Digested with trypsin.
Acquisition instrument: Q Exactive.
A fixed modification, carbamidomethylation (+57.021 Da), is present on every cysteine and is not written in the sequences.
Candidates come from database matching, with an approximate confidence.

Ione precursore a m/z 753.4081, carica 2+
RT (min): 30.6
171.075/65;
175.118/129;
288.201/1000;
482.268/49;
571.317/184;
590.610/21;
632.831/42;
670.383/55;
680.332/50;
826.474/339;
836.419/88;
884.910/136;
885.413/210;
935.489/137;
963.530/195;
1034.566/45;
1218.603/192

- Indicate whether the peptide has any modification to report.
  No, none to report.

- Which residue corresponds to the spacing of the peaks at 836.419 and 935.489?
  gap=99.070; residue=valine (V); residue mass=99.068

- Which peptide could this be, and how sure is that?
  AAVTEAHGVVPADIR (confidence 99%)

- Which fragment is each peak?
  y2 = 288.201, y8 = 826.474, y9 = 963.530, b13 = 1218.603, y5 = 571.317, b10 = 935.489, y1 = 175.118, b9 = 836.419, y6 = 670.383, b7 = 680.332, y9++ = 482.268, y10 = 1034.566, y12++ = 632.831

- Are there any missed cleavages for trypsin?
  The peptide contains none.

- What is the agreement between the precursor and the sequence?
  Error +1.2 ppm vs. calculated m/z 753.4072.

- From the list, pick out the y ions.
  y1, y2, y5, y6, y8, y9, y10 and y12.